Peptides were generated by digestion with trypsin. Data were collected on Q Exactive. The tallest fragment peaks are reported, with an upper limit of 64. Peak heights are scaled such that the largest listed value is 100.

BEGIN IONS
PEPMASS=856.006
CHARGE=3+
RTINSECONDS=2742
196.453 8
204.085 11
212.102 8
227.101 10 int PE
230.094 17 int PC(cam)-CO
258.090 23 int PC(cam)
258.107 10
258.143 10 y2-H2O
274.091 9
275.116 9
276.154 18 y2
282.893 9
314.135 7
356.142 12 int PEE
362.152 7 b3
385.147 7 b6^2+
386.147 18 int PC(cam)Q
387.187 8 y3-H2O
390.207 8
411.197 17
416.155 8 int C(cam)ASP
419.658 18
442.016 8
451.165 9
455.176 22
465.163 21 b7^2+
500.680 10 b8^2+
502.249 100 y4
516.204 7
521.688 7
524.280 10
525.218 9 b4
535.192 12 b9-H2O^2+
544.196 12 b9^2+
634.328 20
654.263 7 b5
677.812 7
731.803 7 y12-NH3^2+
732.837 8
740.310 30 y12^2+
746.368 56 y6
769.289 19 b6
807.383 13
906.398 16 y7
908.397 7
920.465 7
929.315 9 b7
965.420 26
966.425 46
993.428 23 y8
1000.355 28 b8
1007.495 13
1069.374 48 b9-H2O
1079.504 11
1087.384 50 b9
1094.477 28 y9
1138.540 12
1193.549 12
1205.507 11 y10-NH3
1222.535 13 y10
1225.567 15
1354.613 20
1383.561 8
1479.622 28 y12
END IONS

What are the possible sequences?
HSHYEDC(cam)ASPC(cam)QTSC(cam)PFPEEK [99%]

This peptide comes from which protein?
Fc gamma binding protein (FCGBP, A0A671TVG4), residues 1891 to 1911.

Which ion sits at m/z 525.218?
m/z 525.218 corresponds to b4, i.e. the first 4 residues (HSHY), charge 1+.

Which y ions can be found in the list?
y2, y4, y6, y7, y8, y9, y10 and y12.

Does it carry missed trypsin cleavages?
None were missed.